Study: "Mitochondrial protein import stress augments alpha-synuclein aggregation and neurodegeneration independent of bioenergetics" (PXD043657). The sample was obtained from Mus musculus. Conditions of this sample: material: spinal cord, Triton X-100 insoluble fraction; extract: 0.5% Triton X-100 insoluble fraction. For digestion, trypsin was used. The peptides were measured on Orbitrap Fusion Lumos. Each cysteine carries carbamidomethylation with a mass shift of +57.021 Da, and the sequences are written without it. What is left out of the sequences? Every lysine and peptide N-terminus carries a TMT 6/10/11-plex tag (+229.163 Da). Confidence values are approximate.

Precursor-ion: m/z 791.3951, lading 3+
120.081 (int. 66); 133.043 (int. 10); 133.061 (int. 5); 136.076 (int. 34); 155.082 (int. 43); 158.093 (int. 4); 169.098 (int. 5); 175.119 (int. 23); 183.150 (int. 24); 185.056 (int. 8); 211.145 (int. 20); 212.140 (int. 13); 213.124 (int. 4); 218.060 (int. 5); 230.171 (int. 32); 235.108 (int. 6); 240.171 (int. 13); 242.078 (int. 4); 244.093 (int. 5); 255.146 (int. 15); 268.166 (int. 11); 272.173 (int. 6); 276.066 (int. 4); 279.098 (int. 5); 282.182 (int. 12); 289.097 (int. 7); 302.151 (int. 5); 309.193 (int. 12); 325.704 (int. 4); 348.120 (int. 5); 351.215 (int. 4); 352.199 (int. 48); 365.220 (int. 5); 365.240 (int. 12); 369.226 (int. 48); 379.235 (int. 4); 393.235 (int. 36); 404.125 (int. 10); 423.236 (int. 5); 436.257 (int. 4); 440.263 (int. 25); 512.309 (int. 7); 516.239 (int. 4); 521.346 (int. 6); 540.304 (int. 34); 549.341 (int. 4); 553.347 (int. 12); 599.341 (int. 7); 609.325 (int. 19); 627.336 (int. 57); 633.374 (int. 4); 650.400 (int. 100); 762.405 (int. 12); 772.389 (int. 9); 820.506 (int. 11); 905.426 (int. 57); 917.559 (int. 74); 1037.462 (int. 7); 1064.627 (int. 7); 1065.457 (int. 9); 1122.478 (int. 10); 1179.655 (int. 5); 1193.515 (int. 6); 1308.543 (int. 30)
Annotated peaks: 175.119 = y1, 272.173 = y2, 369.226 = y3, 440.263 = y4, 553.347 = y5, 650.400 = y6, 325.704 = y6^2+, 820.506 = y8, 917.559 = y9, 1064.627 = y10, 1179.655 = y11, 393.235 = b1, 540.304 = b2, 627.336 = b3, 905.426 = b5, 1065.457 = b6, 1122.478 = b7, 1193.515 = b8, 1308.543 = b9, 158.093 = y1-NH3, 255.146 = y2-NH3, 351.215 = y3-H2O, 352.199 = y3-NH3, 423.236 = y4-NH3, 633.374 = y6-NH3, 609.325 = b3-H2O, 772.389 = b4-H2O, 365.240 = a1, 512.309 = a2, 599.341 = a3, 1037.462 = a6, 155.082 = int. PG, 169.098 = int. AP, 183.150 = int. IP-CO, 211.145 = int. IP, 218.060 = int. CG, 235.108 = int. FS, 244.093 = int. GAD, 268.166 = int. PGI, 276.066 = int. DC, 279.098 = int. YD, 282.182 = int. PLA, 289.097 = int. CGA, 302.151 = int. FPG, 365.220 = int. PGIP, 379.235 = int. PLAP, 404.125 = int. DCGA, 549.341 = int. PGIPLA, 120.081 = immonium F, 133.043 = immonium C(cam), 136.076 = immonium Y, 230.171 = intact tag
Putative peptide: YFSYDCGADFPGIPLAPPR - very high
Formula: C108[13C]4H159N24[15N]O30S | Calculated monoisotopic mass: 2371.1510 Da | Precursor error: +5.3 ppm | Bonds covered: 16 of 18 | From protein: Laminin subunit beta-2 (Lamb2, Q61292)